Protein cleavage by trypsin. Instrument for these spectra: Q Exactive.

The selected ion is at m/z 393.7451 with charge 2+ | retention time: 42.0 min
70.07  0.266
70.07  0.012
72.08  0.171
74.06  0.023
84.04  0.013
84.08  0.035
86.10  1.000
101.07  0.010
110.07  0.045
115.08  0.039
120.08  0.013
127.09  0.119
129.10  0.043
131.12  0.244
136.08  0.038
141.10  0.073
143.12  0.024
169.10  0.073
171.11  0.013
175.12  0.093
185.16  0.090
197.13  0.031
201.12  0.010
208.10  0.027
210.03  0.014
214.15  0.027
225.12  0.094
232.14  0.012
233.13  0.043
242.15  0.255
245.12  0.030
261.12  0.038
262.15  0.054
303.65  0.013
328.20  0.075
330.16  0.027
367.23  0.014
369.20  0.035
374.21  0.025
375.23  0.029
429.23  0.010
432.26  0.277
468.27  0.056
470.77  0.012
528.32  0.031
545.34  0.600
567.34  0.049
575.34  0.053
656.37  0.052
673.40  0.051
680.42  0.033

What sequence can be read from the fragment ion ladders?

A neutral mass of 785.476 Da follows from the precursor at m/z 393.7451 with charge 2+.

From a start of water plus a proton (19.018), the y ions read from the C-terminal end:
y1 175.12: +156.10 = R
y2 262.15: +87.03 = S
y3 375.23: +113.08 = L/I
y4 432.26: +57.03 = G
y5 545.34: +113.08 = L/I
y6 673.40: +128.06 = Q
Subtracting the last y ion from MH+: 113.08 = L/I

The peptide in the match is LQLGISR, at 785.476 Da by calculation. Telling L from I takes more than these masses.

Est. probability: 99%
Marked peaks:
- Imm-Q-NH3, 84.04
- Imm-L/I, 86.10
- Imm-Q, 101.07
- internal LG-CO, 143.12
- internal LG, 171.11
- y1, 175.12
- internal IS, 201.12
- a2, 214.15
- b2-NH3, 225.12
- b2, 242.15
- y2-NH3, 245.12
- y2, 262.15
- y6-H2O²⁺, 328.20
- y3, 375.23
- y4, 432.26
- y5-NH3, 528.32
- y5, 545.34
- y6-NH3, 656.37
- y6, 673.40